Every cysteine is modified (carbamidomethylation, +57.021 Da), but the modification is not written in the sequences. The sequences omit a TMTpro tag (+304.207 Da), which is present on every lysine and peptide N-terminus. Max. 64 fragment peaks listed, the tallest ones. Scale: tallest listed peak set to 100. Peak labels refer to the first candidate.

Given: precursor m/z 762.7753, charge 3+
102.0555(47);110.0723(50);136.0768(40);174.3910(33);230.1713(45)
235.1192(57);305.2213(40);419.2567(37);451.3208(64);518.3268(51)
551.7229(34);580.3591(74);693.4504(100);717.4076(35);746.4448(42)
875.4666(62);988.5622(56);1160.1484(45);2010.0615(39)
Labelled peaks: [(102.0555, "E immonium"), (110.0723, "H immonium"), (235.1192, "int(PH)"), (419.2567, "b(1)"), (451.3208, "y(1)"), (518.3268, "b(2)"), (580.3591, "y(2)"), (693.4504, "y(3)"), (746.4448, "b(4)"), (875.4666, "b(5)"), (988.5622, "b(6)")]
Top hit: NVVEELLSGNPHIEK
Confidence: near certain
Molecular formula: C89[13C]14H170N22[15N]4O31 | Calculated mass: 2285.2876 Da | Error: +7.2 ppm | Matched intensity: 67% | Backbone bonds with an ion: 8 of 14 | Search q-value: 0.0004 | Organism: Mus musculus

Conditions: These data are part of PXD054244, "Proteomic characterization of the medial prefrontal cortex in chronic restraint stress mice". This one is from Mus musculus. Experimental condition: material: medial prefrontal cortex. The digest was prepared with trypsin. Note that the instrument was Orbitrap Fusion Lumos.